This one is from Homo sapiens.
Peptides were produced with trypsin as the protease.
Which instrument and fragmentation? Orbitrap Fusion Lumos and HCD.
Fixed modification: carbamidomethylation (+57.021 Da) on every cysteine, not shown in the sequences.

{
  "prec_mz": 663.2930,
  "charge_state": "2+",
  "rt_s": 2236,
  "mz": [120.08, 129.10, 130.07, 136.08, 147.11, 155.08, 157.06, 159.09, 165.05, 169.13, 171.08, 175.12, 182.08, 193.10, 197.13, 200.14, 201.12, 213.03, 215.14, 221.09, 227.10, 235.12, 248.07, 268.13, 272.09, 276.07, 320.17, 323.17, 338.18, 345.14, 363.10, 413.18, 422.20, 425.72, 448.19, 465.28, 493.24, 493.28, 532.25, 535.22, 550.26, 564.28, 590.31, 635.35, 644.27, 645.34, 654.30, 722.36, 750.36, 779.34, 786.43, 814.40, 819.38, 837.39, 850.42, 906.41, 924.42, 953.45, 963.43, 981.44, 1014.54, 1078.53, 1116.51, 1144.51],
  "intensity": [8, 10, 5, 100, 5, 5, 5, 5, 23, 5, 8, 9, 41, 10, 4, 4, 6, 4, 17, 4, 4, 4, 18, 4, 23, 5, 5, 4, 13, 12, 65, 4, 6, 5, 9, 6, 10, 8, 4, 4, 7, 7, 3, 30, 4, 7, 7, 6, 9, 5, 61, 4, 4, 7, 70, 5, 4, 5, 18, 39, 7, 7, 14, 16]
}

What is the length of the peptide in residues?
Number of residues: 11.

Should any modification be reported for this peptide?
No, none.

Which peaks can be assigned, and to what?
{"imm(Y)": 136.08, "y1": 182.08, "b9": 981.44, "b9-H2O": 963.43, "b10": 1144.51, "a10": 1116.51, "b3": 338.18, "y2": 345.14, "b6": 750.36, "b5": 564.28, "b7": 837.39, "b2": 201.12, "a6": 722.36, "a9": 953.45, "imm(W)": 159.09, "b8-H2O": 906.41, "b3-H2O": 320.17, "b7-H2O": 819.38, "PEW internal": 413.18, "PEWSSG internal": 644.27, "b8": 924.42}

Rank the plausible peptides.
LSHPEWSSGYY
Confidence: 0.99
Next best: n/a

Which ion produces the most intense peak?
m/z 136.08 corresponds to imm(Y), i.e. the immonium ion of tyrosine.